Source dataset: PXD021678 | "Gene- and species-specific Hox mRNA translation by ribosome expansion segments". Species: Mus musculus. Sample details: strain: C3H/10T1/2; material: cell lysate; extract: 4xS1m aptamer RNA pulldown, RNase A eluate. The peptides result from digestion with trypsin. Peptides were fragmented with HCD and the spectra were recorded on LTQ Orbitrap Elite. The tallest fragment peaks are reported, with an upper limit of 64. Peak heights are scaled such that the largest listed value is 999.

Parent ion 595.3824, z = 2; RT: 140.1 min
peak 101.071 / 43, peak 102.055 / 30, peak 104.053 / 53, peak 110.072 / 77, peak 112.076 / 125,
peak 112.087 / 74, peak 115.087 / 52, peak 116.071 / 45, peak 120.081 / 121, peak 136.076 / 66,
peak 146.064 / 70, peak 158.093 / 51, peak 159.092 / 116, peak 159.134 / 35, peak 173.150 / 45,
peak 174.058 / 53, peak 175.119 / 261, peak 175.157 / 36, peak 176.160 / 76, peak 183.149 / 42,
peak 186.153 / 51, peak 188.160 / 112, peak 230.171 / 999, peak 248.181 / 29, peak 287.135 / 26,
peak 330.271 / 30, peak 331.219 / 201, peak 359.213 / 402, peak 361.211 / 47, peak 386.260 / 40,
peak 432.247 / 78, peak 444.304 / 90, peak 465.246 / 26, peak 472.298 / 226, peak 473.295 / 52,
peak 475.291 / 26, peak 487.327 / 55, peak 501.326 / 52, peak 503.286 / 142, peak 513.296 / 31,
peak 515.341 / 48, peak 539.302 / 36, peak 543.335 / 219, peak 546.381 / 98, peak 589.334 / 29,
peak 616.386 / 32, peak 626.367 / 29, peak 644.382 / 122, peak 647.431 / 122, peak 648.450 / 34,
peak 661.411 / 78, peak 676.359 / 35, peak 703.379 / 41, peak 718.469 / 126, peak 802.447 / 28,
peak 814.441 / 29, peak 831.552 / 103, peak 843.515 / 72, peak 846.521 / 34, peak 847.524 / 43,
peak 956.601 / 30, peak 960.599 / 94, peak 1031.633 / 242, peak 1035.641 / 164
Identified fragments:
mz,ion
230.17,intact tag
359.21,b(1)
472.30,b(2)
543.34,b(3)
331.22,a(1)
718.47,y(5)
647.43,y(4)
644.38,b(4)
831.55,y(6)
546.38,y(3)
444.30,a(2)
501.33,b(5)++
515.34,a(3)
616.39,a(4)
102.06,immonium E
626.37,b(4)-H2O
Best match: (tmt)-ELATK(tmt)LG (0.95)
Chemical formula: C48[13C]8H98N10[15N]2O15
Error: +1.6 ppm
Intensity explained: 48%
Bond coverage: 5 of 6
Organism: Mus musculus
Observed mass: 1188.750 Da
Stretches of unproven order: L6-G7